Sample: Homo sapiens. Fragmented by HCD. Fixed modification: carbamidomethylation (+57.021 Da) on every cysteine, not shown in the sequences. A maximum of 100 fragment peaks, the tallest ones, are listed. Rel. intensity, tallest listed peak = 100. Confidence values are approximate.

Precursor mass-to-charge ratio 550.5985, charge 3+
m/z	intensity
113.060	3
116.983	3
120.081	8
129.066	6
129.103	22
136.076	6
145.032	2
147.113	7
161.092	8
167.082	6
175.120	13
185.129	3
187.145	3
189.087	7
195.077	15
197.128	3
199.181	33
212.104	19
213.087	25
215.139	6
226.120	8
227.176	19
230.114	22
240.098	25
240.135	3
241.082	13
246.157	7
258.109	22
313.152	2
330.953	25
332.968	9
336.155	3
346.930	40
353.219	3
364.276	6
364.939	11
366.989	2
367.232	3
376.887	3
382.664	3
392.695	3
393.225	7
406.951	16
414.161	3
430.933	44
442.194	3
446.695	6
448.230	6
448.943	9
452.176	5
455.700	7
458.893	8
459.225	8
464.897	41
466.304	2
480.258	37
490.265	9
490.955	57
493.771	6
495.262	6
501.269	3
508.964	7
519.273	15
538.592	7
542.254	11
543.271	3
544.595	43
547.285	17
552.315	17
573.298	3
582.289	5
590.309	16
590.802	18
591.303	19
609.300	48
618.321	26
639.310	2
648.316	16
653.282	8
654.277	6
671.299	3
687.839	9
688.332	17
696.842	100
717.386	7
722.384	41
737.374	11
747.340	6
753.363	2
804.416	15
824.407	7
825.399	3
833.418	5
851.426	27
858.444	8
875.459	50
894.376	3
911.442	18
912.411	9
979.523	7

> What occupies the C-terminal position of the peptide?
Arginine, written R.

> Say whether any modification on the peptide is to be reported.
None to report.

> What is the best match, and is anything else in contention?
QEPDSNKEIESFAR [0.99]

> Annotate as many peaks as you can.
120.081 imm F | 175.120 y1 | 230.114 a2 | 240.098 b2-H2O | 241.082 b2-NH3 | 246.157 y2 | 258.109 b2 | 393.225 y3 | 414.161 internal PDSN | 452.176 b4-H2O | 455.700 b8-H2O++ | 464.897 y12+++ | 480.258 y4 | 490.265 y8++ | 542.254 internal PDSNK | 544.595 parent-H2O+++ | 547.285 y9++ | 582.289 y10-NH3++ | 590.802 y10++ | 591.303 y10++ isotope | 609.300 y5 | 639.310 y11-H2O++ | 648.316 y11++ | 671.299 internal PDSNKE | 687.839 y12-H2O++ | 688.332 y12-NH3++ | 696.842 y12++ | 722.384 y6 | 825.399 parent++ | 833.418 y7-H2O | 851.426 y7 | 979.523 y8